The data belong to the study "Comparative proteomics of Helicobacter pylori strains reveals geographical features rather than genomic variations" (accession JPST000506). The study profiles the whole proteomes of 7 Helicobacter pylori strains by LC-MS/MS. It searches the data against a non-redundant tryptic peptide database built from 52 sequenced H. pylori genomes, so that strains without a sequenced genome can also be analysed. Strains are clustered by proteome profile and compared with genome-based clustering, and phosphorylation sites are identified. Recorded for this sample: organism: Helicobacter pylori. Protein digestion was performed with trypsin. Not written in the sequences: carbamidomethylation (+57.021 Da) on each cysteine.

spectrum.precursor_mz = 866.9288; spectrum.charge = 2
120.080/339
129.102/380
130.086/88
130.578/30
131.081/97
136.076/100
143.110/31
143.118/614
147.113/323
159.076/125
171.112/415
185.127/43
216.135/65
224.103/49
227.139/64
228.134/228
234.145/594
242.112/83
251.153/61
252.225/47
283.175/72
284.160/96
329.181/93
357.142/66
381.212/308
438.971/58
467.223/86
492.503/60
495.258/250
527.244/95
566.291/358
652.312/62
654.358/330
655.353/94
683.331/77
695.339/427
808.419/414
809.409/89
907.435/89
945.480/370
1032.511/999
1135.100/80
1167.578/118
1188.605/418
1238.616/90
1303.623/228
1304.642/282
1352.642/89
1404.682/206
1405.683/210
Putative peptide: GLGTTN[Deamidated]GVSHLEANFSK, very strong, 99%
Modifications: deamidation on N6; Molecular formula: C74H117N21O27; Monoisotopic mass: 1731.8428 Da; Matched intensity: 83%; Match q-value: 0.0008; From protein: Cag pathogenicity island protein CagA (CagA, A0A097ZNM1); Residues: 523-539; Organism: Helicobacter pylori; Residues the ladder does not order: G1-L2, G7-V8
Interpreted peaks:
y1 147.11
y2 234.15
y3 381.21
y4 495.26
y5 566.29
y6 695.34
y7 808.42
y8 945.48
y9 1032.51
y11 1188.61
y12 1303.62
y12 2+ 652.31
y13 1404.68
b2 171.11
b3 228.13
b4 329.18
b12 1167.58
b13 1238.62
b14 1352.64
y1-H2O 129.10
y1-NH3 130.09
y2-H2O 216.14
b6-H2O 527.24
b8-H2O 683.33
b10-H2O 907.44
a2 143.12
GT-CO internal 131.08
GT internal 159.08
SHLE internal 467.22
imm. F 120.08
y13 isotope 1405.68